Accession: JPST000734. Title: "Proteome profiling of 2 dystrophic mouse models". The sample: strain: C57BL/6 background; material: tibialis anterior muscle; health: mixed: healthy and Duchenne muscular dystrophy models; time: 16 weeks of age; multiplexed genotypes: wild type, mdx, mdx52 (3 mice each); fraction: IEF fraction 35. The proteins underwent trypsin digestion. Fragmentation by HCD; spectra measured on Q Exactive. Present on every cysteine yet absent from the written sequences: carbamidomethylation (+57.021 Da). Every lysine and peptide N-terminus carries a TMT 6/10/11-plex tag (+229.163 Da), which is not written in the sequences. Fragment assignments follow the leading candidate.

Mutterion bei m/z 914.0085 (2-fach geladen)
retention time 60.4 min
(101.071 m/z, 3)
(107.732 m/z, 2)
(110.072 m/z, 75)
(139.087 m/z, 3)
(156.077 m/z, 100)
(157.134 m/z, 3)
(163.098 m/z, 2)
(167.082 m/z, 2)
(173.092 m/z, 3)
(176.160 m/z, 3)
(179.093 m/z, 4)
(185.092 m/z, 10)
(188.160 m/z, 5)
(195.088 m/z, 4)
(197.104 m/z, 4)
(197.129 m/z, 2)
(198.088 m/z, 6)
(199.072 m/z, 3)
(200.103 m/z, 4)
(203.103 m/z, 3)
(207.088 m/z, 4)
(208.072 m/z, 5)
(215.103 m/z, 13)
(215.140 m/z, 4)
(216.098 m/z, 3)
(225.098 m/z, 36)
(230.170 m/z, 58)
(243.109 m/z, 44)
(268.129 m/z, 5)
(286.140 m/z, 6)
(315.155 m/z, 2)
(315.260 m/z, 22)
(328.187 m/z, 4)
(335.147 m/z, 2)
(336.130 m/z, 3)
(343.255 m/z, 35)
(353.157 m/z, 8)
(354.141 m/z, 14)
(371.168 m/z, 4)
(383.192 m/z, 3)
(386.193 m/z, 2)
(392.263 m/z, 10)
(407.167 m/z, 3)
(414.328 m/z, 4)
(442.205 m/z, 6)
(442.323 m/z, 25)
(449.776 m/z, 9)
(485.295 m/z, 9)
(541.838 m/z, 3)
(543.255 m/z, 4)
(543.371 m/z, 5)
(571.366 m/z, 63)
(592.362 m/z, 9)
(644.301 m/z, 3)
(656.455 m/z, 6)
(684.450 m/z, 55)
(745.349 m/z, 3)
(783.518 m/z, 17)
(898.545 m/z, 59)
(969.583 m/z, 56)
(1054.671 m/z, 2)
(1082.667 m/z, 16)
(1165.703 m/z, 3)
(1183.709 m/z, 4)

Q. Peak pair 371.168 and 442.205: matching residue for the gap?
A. A residue mass of 71.037, that of alanine (A), matches the observed gap of 71.037.

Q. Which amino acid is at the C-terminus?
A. H, that is, histidine.

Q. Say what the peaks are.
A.
mz,ion
101.07,Imm-Q
110.07,Imm-H
156.08,y1
173.09,internal TA
185.09,internal TT-H2O
197.13,internal IT-H2O
198.09,internal QS-H2O
200.10,internal AQ
203.10,internal TT
215.10,internal VD
215.14,internal IT
216.10,internal QS
225.10,y2-H2O
230.17,intact tag
243.11,y2
286.14,internal VDA
315.26,a1
328.19,internal IVD
343.26,b1
353.16,y3-H2O
354.14,y3-NH3
371.17,y3
414.33,a2
442.21,y4
442.32,b2
543.26,y5
543.37,a3
571.37,b3
644.30,y6
656.46,a4
684.45,b4
745.35,y7
783.52,b5
898.55,b6
969.58,b7
1054.67,a8
1082.67,b8
1165.70,b9-H2O
1183.71,b9

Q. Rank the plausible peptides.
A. IVEIVDAITTTAQSH
Estimated confidence: 99%

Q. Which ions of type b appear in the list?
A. b1, b2, b3, b4, b5, b6, b7, b8 and b9.